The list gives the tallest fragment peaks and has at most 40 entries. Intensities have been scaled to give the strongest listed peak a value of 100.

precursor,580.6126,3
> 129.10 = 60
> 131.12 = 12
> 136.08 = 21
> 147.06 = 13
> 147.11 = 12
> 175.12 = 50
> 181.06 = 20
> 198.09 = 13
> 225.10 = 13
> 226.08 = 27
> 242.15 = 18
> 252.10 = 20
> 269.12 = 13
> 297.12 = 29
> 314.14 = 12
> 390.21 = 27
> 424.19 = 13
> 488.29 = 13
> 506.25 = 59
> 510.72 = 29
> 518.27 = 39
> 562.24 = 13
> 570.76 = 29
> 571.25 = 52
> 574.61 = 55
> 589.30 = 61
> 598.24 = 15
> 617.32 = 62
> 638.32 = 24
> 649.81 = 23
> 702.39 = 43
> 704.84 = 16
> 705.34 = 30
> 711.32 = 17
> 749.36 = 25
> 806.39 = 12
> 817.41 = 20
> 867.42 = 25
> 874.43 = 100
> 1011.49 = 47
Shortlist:
#1 QNAQC(+71.04)LHGDIAQSQR	likely
Annotated peaks: 175.12 is y1+ | 225.10 is b2-H2O+ | 226.08 is b2-NH3+ | 297.12 is b3-NH3+ | 314.14 is b3+ | 390.21 is y3+ | 424.19 is b4-H2O+ | 506.25 is y9++ | 510.72 is b9-H2O++ | 518.27 is y4+ | 574.61 is parent-H2O+++ | 589.30 is y5+ | 598.24 is b5-H2O+ | 649.81 is y11++ | 702.39 is y6+ | 704.84 is y12-H2O++ | 705.34 is y12-NH3++ | 711.32 is b6-H2O+ | 749.36 is y13++ | 806.39 is y14++ | 817.41 is y7+ | 874.43 is y8+ | 1011.49 is y9+

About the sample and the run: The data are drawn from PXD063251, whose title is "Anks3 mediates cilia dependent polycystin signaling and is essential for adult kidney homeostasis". Biological source: Mus musculus. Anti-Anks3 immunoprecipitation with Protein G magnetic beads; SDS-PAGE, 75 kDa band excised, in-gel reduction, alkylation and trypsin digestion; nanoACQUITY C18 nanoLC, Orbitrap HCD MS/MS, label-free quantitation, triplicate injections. Experimental condition: strain: Pkd1 flox/flox; Pax8rtTA; TetOCre; material: primary kidney cell culture; extract: anti-Anks3 immunoprecipitate, 75 kDa gel band. Protein digestion was performed with trypsin. Note that the instrument was Q Exactive Plus.